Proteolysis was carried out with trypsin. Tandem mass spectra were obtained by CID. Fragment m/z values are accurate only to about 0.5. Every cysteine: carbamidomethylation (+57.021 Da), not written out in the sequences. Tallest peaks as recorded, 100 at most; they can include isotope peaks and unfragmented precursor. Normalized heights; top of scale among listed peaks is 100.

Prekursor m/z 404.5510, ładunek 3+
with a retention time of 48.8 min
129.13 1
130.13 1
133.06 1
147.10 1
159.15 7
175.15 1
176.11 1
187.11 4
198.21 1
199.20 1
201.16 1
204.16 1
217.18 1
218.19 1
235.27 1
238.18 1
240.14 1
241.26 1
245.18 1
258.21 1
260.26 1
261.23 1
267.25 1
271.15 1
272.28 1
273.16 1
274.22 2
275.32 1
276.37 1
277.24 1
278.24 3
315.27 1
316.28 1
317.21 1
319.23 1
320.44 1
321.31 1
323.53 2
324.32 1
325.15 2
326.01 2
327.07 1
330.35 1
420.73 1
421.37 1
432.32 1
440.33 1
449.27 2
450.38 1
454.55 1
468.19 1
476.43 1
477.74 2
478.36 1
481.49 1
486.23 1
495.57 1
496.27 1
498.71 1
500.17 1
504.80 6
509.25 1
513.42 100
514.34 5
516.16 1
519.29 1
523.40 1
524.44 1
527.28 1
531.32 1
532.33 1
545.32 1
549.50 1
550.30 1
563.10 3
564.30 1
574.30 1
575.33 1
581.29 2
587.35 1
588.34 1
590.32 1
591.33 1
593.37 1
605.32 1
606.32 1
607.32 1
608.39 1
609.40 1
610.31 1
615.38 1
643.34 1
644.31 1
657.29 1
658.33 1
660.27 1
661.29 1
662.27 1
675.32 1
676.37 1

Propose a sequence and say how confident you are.
SVANHLNDITK
Confidence in the match: secure, 98%
Close rivals: none

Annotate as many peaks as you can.
y9++ at 513.42, a2 at 159.15, b2 at 187.11, y10++ at 563.10

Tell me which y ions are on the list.
y9 and y10.

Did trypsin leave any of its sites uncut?
No, none.